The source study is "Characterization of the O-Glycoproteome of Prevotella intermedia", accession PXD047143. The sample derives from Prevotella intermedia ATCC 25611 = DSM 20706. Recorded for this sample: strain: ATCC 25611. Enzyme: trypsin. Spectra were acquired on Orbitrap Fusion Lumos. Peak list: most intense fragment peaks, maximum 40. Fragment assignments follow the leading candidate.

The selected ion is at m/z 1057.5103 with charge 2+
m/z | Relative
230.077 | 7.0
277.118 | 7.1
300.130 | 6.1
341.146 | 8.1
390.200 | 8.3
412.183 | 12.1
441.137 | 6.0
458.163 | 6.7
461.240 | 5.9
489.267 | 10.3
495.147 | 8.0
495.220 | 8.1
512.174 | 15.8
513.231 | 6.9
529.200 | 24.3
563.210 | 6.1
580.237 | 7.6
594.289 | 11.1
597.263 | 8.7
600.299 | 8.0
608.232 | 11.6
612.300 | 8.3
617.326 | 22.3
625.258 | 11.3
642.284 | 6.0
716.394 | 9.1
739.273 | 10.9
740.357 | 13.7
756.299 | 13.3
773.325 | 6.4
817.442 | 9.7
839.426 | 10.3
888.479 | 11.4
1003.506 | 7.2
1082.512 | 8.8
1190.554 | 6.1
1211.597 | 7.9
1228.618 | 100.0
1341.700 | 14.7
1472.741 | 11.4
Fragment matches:
m/z 390.200: y3 +QDK
m/z 489.267: y4 +V
m/z 617.326: y5 +Q
m/z 716.394: y6 +V
m/z 817.442: y7 +T
m/z 888.479: y8 +A
m/z 1003.506: y9 +D
m/z 1228.618: y11 +PQ
m/z 1341.700: y12 +I
m/z 1472.741: y13 +M
m/z 230.077: b2 +ND
m/z 458.163: b4 +NN
m/z 529.200: b5 +A
m/z 642.284: b6 +L
m/z 773.325: b7 +M
m/z 600.299: y5-17
m/z 1211.597: y11-17
m/z 441.137: b4-17
m/z 512.174: b5-17
m/z 625.258: b6-17
m/z 756.299: b7-17
m/z 300.130: internal NNA
m/z 341.146: internal PQD
m/z 412.183: internal PQDA
m/z 513.231: internal PQDAT
m/z 612.300: internal PQDATV
Candidates:
- NDNNALMIPQDATVQVQDK [99%]
PTMs: none
Elemental formula: C87H144N26O33S
Mass error: -2.3 ppm
Matched intensity: 74%
Bonds covered: 13 of 18
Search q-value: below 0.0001
Neutral mass: 2113.006 Da
Residues the ladder does not order: N1-D2, P9-Q10, Q17-K19